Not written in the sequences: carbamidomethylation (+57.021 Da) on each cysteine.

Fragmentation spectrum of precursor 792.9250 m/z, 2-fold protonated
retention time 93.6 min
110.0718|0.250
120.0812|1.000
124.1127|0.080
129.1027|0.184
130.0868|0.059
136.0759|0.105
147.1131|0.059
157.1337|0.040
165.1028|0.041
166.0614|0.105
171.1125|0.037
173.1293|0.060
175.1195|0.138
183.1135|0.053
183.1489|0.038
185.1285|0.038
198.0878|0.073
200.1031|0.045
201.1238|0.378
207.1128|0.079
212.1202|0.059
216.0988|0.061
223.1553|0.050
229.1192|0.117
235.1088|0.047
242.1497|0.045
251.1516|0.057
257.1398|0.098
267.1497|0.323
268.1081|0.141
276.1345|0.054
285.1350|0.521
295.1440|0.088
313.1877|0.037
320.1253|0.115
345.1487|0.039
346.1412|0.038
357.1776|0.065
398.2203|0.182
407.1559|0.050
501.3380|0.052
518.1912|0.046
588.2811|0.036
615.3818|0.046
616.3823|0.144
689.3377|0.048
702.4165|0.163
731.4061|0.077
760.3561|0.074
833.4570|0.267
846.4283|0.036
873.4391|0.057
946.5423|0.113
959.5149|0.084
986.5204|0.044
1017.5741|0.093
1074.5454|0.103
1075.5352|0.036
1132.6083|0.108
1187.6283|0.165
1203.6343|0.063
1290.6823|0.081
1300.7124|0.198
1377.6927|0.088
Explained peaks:
* 120.0812 = imm. F
* 285.1350 = b2
* 201.1238 = int. SI
* 110.0718 = imm. H
* 1300.7124 = y11
* 398.2203 = b3
* 1187.6283 = y10
* 616.3823 = y5
* 175.1195 = y1
* 229.1192 = int. LD
* 1074.5454 = y9
* 257.1398 = a2
* 959.5149 = y8
* 731.4061 = y6
* 198.0878 = int. QS-H2O
* 357.1776 = int. DLQ
* 216.0988 = int. QS
* 173.1293 = int. SI-CO
* 251.1516 = int. HL
* 183.1135 = int. SI-H2O
* 223.1553 = int. HL-CO
* 242.1497 = int. LQ
* 846.4283 = y7
Best candidate: FHLLDIDDLQSIR (secure)
Elemental formula: C71H113N19O22
Calculated monoisotopic mass: 1583.8308 Da
Mass error: +3.0 ppm
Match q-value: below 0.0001
Neutral mass: 1583.835 Da
Order not shown by the fragments: F1-H2, L9-I12

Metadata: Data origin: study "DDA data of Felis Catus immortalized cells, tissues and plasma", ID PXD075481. Sample source (organism): Felis catus. The sample: material: brain tissue; health: healthy. Proteolysis was carried out with trypsin. Spectra were recorded on Q Exactive HF using HCD fragmentation.